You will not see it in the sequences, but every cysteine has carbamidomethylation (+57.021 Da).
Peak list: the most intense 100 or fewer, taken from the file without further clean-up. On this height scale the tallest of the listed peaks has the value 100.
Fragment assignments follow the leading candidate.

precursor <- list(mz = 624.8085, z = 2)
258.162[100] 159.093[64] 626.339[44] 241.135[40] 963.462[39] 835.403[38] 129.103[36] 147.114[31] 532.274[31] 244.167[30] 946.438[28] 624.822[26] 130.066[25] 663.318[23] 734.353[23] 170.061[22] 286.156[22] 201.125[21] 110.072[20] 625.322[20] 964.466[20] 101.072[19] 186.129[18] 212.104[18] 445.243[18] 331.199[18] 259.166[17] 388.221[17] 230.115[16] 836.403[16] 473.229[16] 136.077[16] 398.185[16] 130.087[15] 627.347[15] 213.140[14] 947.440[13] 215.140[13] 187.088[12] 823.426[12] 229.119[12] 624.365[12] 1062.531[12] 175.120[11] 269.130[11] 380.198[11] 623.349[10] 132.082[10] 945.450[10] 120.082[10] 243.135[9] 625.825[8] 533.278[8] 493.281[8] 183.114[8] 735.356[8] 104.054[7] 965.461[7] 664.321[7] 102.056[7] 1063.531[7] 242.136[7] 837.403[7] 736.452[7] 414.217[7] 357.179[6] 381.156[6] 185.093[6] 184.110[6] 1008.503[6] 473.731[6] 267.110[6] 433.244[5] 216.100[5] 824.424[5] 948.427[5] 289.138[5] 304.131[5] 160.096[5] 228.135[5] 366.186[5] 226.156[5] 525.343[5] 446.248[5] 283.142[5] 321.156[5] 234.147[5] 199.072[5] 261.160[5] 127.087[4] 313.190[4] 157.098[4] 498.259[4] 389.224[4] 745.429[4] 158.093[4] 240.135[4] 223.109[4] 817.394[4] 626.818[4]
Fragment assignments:
ion	m/z
y1 +K	147.114
y2 +S	234.147
y3 +P	331.199
y4 +G	388.221
y5 +G	445.243
y6 +S	532.274
y7 +M	663.318
y8 +A	734.353
y9 +T	835.403
y10 +Q	963.462
y11 +V	1062.531
b2 +WV	286.156
b3 +Q	414.217
y1-H2O	129.103
y1-NH3	130.087
y3-H2O	313.190
y9-H2O	817.394
y10-H2O	945.450
y10-NH3	946.438
y10-H2O²⁺	473.229
a2	258.162
PS-CO internal	157.098
PS internal	185.093
GGP internal	212.104
VQ internal	228.135
QT internal	230.115
imm(Q)	101.072
imm(M)	104.054
imm(W)	159.093
imm(W) 13C	160.096
a2 13C	259.166
y4 13C	389.224
y5 13C	446.248
y10-H2O²⁺ 13C	473.731
y6 13C	533.278
y7 13C	664.321
y8 13C	735.356
y9 13C	836.403
y9 13C2	837.403
y10-NH3 13C	947.440
y10 13C	964.466
y10 13C2	965.461
y11 13C	1063.531
First choice: WVQTAMSGGPSK (very high)
Modified residues: none | Theoretical neutral mass: 1247.5969 Da | Mass error: +4.5 ppm | Share of listed intensity explained: 55% | From protein: Uncharacterized protein (NUO3, A0A1D8PPB2) | Residues: 19-30 | Protein's organism: Candida albicans | Residues whose order the peaks leave open: none

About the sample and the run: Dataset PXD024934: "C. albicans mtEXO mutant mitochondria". The sample comes from Candida albicans. Recorded for this sample: material: isolated mitochondria; extract: FASP trypsin digest. The digest was prepared with trypsin. MS2 spectra: HCD, acquired on LTQ Orbitrap Elite.